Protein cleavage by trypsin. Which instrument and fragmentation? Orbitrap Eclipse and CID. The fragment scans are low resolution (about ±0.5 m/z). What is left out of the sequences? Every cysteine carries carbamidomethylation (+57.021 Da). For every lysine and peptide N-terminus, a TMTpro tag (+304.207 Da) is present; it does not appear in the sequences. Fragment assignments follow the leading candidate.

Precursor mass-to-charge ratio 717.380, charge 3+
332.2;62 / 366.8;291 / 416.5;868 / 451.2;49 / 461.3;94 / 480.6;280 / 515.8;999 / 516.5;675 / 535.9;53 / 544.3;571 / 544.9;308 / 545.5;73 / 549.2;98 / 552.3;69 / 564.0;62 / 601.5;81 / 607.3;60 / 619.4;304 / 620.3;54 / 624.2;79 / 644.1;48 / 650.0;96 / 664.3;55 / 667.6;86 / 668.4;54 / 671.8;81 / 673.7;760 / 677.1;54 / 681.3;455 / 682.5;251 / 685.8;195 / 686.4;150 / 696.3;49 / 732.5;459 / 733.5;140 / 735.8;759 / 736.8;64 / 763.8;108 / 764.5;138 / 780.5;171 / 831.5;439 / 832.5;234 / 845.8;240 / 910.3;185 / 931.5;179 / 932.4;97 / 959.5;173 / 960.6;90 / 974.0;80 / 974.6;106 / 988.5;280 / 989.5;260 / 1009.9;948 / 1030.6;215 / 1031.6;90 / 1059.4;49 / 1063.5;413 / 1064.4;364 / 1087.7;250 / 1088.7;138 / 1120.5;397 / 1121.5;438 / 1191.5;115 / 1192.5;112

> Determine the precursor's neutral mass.
2149.118 Da [(m/z − 1.00728) × 3].

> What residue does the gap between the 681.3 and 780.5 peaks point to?
gap=99.2; residue=valine (V); residue mass=99.1

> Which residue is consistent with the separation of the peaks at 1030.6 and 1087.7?
The step is 57.1; glycine (G) has residue mass 57.0 and matches it.

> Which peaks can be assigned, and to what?
y3: 332.2
y4: 461.3
y5: 624.2
y6: 681.3
y7: 780.5
y9: 1063.5
y10: 1120.5
y11: 1191.5
b4: 619.4
b5: 732.5
b5^2: 366.8
b6: 831.5
b7: 959.5
b8: 1030.6
b9: 1087.7
b9^2: 544.3
b11^2: 685.8
b12^2: 735.8
b14^2: 845.8
b15^2: 910.3
b16^2: 974.0
b17^2: 1009.9
y5-NH3: 607.3
y6-NH3: 664.3
b11-H2O^2: 677.1
b4 M+1: 620.3
y6 M+1: 682.5
b5 M+1: 733.5
b6 M+1: 832.5
b7 M+1: 960.6
b8 M+1: 1031.6
b9 M+1: 1088.7

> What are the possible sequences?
{"AGSVLVQAGPWVGYEQAN": "99%"}